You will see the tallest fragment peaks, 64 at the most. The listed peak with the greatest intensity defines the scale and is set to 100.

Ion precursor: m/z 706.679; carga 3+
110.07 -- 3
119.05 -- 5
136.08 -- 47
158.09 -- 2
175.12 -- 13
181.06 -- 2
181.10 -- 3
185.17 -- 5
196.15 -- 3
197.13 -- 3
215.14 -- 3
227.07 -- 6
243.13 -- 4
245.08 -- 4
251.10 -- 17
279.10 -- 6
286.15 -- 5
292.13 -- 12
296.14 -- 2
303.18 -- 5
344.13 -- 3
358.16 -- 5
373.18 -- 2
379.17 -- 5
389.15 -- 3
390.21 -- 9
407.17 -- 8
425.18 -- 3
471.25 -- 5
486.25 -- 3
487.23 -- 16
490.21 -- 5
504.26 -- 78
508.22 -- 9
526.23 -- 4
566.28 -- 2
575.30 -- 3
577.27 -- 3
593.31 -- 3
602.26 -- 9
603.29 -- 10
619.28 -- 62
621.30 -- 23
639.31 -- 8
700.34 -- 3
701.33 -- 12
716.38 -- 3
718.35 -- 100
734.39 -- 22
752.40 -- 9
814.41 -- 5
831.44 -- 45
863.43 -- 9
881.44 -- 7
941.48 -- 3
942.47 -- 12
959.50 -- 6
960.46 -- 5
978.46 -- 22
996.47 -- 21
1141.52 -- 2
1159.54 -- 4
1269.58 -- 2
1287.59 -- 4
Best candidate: Q(deam)TGHTLLEDYQIVDNSQR [almost certain]
Elemental formula: C89H140N26O34; Explained intensity: 91%; Source protein: Spartin (SPART, Q8N0X7); Protein's organism: Homo sapiens; Stretches of unproven order: Q1-H4
Explained peaks:
175.12 → y1
303.18 → y2
390.21 → y3
504.26 → y4
619.28 → y5
718.35 → y6
831.44 → y7
959.50 → y8
425.18 → b4
526.23 → b5
639.31 → b6
752.40 → b7
881.44 → b8
996.47 → b9
1159.54 → b10
1287.59 → b11
158.09 → y1-NH3
286.15 → y2-NH3
373.18 → y3-NH3
486.25 → y4-H2O
487.23 → y4-NH3
602.26 → y5-NH3
700.34 → y6-H2O
701.33 → y6-NH3
814.41 → y7-NH3
941.48 → y8-H2O
942.47 → y8-NH3
471.25 → y8-H2O 2+
407.17 → b4-H2O
508.22 → b5-H2O
621.30 → b6-H2O
734.39 → b7-H2O
863.43 → b8-H2O
978.46 → b9-H2O
1141.52 → b10-H2O
1269.58 → b11-H2O
197.13 → int(TL-H2O)
215.14 → int(TL)
227.07 → int(ED-H2O)
243.13 → int(LE)
245.08 → int(ED)
251.10 → int(DY-CO)
279.10 → int(DY)
292.13 → int(YQ)
296.14 → int(TGH)
358.16 → int(LED)
110.07 → immonium H
136.08 → immonium Y

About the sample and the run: In terms of species, the sample is from Homo sapiens. Acquired with HCD fragmentation.